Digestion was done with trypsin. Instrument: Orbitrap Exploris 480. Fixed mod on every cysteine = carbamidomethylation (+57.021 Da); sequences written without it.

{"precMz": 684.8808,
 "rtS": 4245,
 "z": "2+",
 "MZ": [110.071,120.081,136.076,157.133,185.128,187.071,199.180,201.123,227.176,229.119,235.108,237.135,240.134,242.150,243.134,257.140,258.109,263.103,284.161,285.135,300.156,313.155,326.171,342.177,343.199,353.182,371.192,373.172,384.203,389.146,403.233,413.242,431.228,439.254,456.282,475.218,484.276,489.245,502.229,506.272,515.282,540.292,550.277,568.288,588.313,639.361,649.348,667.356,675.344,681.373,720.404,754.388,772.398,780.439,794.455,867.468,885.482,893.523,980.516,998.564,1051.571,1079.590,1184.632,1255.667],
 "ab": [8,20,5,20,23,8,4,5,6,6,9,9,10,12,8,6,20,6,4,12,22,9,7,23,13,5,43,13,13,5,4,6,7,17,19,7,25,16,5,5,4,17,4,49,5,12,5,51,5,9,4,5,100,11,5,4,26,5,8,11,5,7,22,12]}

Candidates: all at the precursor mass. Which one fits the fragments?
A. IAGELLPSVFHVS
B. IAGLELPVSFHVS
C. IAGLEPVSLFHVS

Answer: A, IAGELLPSVFHVS. Matches among the b and y ions: 13 for A, 10 for B and 8 for C.

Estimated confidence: 0.99
Assignments: 772.398 = y7, 667.356 = int. PSVFHV, 568.288 = int. PSVFH, 371.192 = b4, 885.482 = y8, 484.276 = b5, 185.128 = b2, 342.177 = y3, 1184.632 = y11, 300.156 = int. GEL, 120.081 = imm. F, 258.109 = int. AGE, 157.133 = a2, 456.282 = a5, 489.245 = y4, 384.203 = int. VFH, 343.199 = a4, 1255.667 = y12, 285.135 = int. FH, 242.150 = b3, 998.564 = y9, 237.135 = int. HV, 187.071 = int. GE, 110.071 = imm. H, 243.134 = int. EL, 431.228 = int. PSVF, 257.140 = int. FH-CO, 413.242 = int. GELL, 227.176 = int. LL, 754.388 = y7-H2O, 588.313 = y5, 353.182 = b4-H2O, 675.344 = y6, 867.468 = y8-H2O, 199.180 = int. LL-CO, 284.161 = int. PSV